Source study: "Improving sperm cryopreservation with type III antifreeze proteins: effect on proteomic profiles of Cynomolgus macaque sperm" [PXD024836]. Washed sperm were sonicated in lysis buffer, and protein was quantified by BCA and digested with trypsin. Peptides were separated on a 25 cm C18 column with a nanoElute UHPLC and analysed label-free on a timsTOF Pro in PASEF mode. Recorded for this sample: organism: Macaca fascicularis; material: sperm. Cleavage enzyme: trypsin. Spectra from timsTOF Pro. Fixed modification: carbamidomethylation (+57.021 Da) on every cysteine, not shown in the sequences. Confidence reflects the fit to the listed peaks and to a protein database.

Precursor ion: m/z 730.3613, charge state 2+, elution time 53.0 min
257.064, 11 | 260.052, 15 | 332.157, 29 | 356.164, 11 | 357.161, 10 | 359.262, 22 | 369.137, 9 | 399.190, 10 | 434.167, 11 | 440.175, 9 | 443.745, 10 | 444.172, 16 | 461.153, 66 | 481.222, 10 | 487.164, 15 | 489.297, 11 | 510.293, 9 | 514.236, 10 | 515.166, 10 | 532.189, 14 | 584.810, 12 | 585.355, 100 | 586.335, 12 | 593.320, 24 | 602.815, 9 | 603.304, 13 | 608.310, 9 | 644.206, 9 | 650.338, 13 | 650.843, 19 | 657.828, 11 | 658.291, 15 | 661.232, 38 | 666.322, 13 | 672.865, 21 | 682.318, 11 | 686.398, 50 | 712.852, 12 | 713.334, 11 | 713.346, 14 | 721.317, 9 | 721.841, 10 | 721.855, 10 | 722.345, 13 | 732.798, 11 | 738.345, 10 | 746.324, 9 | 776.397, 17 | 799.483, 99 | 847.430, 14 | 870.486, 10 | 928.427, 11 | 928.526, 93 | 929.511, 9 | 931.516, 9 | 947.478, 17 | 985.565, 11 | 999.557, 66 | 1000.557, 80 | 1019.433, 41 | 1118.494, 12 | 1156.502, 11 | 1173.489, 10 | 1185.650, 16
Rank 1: CNWAELTPEVLK
Chance of being right: 0.99
Lower-ranked matches: none close
Modifications: only the fixed ones | Mass error: -6.6 ppm | Neutral mass: 1458.708 Da
Annotated peaks:
257.064, 11 [b2-H2O] | 260.052, 15 [?] | 332.157, 29 [?] | 356.164, 11 [?] | 357.161, 10 [?] | 359.262, 22 [y3] | 369.137, 9 [?] | 399.190, 10 [?] | 434.167, 11 [?] | 440.175, 9 [?] | 443.745, 10 [?] | 444.172, 16 [?] | 461.153, 66 [b3] | 481.222, 10 [?] | 487.164, 15 [?] | 489.297, 11 [?] | 510.293, 9 [?] | 514.236, 10 [?] | 515.166, 10 [b4-NH3] | 532.189, 14 [b4] | 584.810, 12 [y10-NH3++] | 585.355, 100 [y5] | 586.335, 12 [?] | 593.320, 24 [y10++] | 602.815, 9 [?] | 603.304, 13 [?] | 608.310, 9 [?] | 644.206, 9 [b5-NH3] | 650.338, 13 [y11++] | 650.843, 19 [y11++ 13C] | 657.828, 11 [?] | 658.291, 15 [?] | 661.232, 38 [b5] | 666.322, 13 [?] | 672.865, 21 [?] | 682.318, 11 [?] | 686.398, 50 [y6] | 712.852, 12 [?] | 713.334, 11 [?] | 713.346, 14 [?] | 721.317, 9 [?] | 721.841, 10 [?] | 721.855, 10 [precursor-NH3++] | 722.345, 13 [?] | 732.798, 11 [?] | 738.345, 10 [?] | 746.324, 9 [?] | 776.397, 17 [?] | 799.483, 99 [y7] | 847.430, 14 [?] | 870.486, 10 [?] | 928.427, 11 [?] | 928.526, 93 [y8] | 929.511, 9 [?] | 931.516, 9 [?] | 947.478, 17 [?] | 985.565, 11 [?] | 999.557, 66 [y9] | 1000.557, 80 [y9 13C] | 1019.433, 41 [?] | 1118.494, 12 [?] | 1156.502, 11 [?] | 1173.489, 10 [?] | 1185.650, 16 [y10]